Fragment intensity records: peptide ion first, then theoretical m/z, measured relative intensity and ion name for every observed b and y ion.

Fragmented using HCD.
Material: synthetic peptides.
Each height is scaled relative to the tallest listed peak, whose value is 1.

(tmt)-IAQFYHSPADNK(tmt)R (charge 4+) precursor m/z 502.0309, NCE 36
175.119:0.12 (y1)
266.692:0.02 (y2 2+)
310.517:0.02 (y6 3+)
323.714:0.75 (y3 2+)
343.254:0.14 (b1)
381.227:0.03 (y4 2+)
385.214:0.22 (y8 3+)
414.291:0.23 (b2)
416.746:0.03 (y5 2+)
439.568:0.03 (y9 3+)
465.272:0.87 (y6 2+)
488.591:0.02 (y10 3+)
495.274:0.12 (b6 2+)
508.788:1.00 (y7 2+)
538.790:0.10 (b7 2+)
542.350:0.56 (b3)
554.956:0.01 (y12 3+)
577.317:0.47 (y8 2+)
611.002:0.02 (b12 3+)
646.420:0.03 (y3)
658.849:0.11 (y9 2+)
680.348:0.03 (b10 2+)
689.418:0.34 (b4)
732.383:0.03 (y10 2+)
831.931:0.01 (y12 2+)
852.482:0.17 (b5)
929.537:0.05 (y6)
1016.569:0.02 (y7)

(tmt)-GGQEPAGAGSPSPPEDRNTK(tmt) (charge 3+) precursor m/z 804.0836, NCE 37
287.192:0.08 (b1)
344.213:0.08 (b2)
374.237:0.85 (y4 2+)
376.276:0.15 (y1)
431.751:0.31 (y5 2+)
472.272:0.31 (b3)
477.323:0.08 (y2)
591.366:0.15 (y3)
593.325:0.54 (y8 2+)
601.314:1.00 (b4)
685.367:0.38 (y10 2+)
728.883:0.08 (y11 2+)
747.467:0.15 (y4)
757.394:0.15 (y12 2+)
769.404:0.23 (b6)
792.913:0.08 (y13 2+)
821.423:0.23 (y14 2+)
826.426:0.15 (b7)
897.463:0.23 (b8)
905.468:0.62 (y16 2+)
954.484:0.15 (b9)
1041.516:0.23 (b10)
1185.642:0.15 (y8)
1225.601:0.15 (b12)
1369.727:0.08 (y10)

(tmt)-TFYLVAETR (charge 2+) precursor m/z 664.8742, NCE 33
175.119:0.25 (y1)
276.167:1.00 (y2)
331.218:0.18 (b1)
405.209:0.01 (y3)
476.246:0.05 (y4)
478.286:0.10 (b2)
575.315:0.06 (y5)
641.350:0.19 (b3)
688.399:0.08 (y6)
754.434:0.27 (b4)
851.462:0.09 (y7)
853.502:0.22 (b5)
924.539:0.16 (b6)
998.531:0.11 (y8)
1053.582:0.26 (b7)
1154.630:0.03 (b8)